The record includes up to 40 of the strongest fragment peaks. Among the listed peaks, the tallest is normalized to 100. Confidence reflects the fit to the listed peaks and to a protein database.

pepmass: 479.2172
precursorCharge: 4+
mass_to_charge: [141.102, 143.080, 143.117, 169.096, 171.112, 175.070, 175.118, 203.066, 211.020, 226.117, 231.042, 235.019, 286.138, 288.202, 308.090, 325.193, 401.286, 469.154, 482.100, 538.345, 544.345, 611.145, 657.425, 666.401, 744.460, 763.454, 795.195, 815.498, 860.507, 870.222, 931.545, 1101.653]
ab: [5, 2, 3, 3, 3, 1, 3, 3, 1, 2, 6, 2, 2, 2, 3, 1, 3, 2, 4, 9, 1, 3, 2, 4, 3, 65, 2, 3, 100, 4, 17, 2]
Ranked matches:
1. C(+305.07)SDSDGLAPPQHLIR, 85%
2. something else, 15%
Modified residues: glutathionylation on C1; Elemental formula: C77H124N24O29S2; Calculated monoisotopic mass: 1912.8407 Da; Error: -0.5 ppm; Intensity explained: 89%; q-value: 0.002; Protein: Cellular tumor antigen p53 (TP53, P04637); Neutral mass: 1912.840 Da
Ions assigned: 860.507: y7, 763.454: y6, 931.545: y8, 538.345: y4, 141.102: AP-CO internal, 666.401: y5, 870.222: b6, 169.096: AP internal, 175.118: y1, 143.117: GL-CO internal, 401.286: y3, 611.145: b3, 171.112: GL internal, 203.066: SD internal, 795.195: b5-H2O, 226.117: PQ internal, 286.138: DGL internal, 1101.653: y10, 288.202: y2, 325.193: y5-NH3^2, 175.070: SD-CO internal

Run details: The sample analysed here came from Homo sapiens. Experimental condition: strain: HCT116; material: cells; treatment: doxorubicin and biotin; dose: doxorubicin 1 µM; biotin 50 µM; time: 24 h; medium: McCoy's 5A with dialyzed FBS; extract: streptavidin enrichment of biotinylated proteins. The digest was prepared with trypsin. Source instrument: Q Exactive. Where isotope peaks gave a fragment's charge, it was converted to its singly charged m/z.